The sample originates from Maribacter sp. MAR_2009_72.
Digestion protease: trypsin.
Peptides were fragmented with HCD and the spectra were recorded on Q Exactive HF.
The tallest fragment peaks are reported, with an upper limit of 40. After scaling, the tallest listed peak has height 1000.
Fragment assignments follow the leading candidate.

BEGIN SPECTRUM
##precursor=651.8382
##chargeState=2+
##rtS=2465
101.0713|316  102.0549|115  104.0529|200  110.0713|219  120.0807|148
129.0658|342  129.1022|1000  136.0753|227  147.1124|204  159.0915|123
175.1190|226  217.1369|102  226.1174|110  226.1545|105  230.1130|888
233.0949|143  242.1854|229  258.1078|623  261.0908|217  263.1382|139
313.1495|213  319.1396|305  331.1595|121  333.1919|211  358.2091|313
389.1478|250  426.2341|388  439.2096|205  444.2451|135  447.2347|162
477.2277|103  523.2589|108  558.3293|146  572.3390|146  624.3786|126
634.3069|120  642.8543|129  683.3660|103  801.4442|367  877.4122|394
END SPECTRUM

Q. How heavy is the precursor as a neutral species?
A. 1301.662 Da, where the mass equals 2 times (m/z − 1.00728).

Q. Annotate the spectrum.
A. 101.07 a2, 102.05 E immonium, 104.05 M immonium, 129.07 b2, 230.11 y2, 258.11 b3, 313.15 int TQT-18, 331.16 int TQT, 358.21 y3, 389.15 b4, 444.25 int ITQT, 572.34 y5, 683.37 y6-17, 801.44 y7

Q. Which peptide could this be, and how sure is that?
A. GAEMITQTIKPN
Conf.: confident

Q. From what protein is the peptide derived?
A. M42 family metallopeptidase (V1I91_12650, A0ABU7IVF2, Maribacter cobaltidurans), residues 225 to 236; it is shared, with other genes numbering 1.

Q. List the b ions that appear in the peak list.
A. b2, b3 and b4.

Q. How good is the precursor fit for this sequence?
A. The expected m/z is 651.8397, making the error -2.4 ppm.

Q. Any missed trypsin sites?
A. None present.